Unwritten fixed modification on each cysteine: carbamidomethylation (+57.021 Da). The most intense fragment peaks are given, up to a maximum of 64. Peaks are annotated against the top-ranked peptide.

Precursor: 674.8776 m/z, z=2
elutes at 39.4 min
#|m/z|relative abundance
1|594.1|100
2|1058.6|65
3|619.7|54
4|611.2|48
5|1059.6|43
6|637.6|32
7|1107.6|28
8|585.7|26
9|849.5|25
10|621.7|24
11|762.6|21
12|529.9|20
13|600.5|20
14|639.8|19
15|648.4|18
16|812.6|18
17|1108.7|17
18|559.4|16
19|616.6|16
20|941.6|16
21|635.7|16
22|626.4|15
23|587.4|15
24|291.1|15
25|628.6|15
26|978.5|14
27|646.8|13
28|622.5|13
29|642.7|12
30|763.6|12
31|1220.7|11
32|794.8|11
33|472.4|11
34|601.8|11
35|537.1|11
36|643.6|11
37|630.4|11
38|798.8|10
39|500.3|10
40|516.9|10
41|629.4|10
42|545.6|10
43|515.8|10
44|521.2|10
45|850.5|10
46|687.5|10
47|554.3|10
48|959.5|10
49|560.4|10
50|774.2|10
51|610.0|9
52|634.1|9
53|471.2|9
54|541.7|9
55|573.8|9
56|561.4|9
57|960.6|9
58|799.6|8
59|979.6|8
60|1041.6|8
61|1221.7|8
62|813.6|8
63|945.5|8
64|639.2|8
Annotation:
291.1  y3 +KSG
762.6  y7
849.5  y8 +S
978.5  y9 +E
1107.6  y10 +E
554.3  y10^2
1220.7  y11 +I
611.2  y11^2
500.3  b4
587.4  b5 +S
812.6  b7 +PK
959.5  b8 +F
1058.6  b9 +V
594.1  b10^2 +K
637.6  b11^2 +S
941.6  b8-H2O
1041.6  b9-NH3
472.4  a4
559.4  a5
763.6  y7+i
813.6  b7+i
850.5  y8+i
979.6  y9+i
1059.6  b9+i
1108.7  y10+i
1221.7  y11+i
Leading candidate: KIEESPKFVKSG
Confidence: firm, 99%
Modified residues: none
Formula: C61H101N15O19
Monoisotopic mass: 1347.7398 Da
Error: +0.6 ppm
Observed mass: 1347.741 Da
Cleavage: one end was not made by the enzyme
Order not fixed by the main ion series: P6-K7

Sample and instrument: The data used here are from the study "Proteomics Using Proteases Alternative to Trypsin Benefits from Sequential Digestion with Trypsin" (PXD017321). Sample source (organism): Schizosaccharomyces pombe OY26. Experimental condition: strain: oy26; material: whole cell lysate; extract: in-gel digest with AspN. The digesting enzyme was Asp-N. MS instrument: LTQ Orbitrap Elite | fragmentation: CID. Fragments were measured at unit resolution, so match them within 0.5 m/z.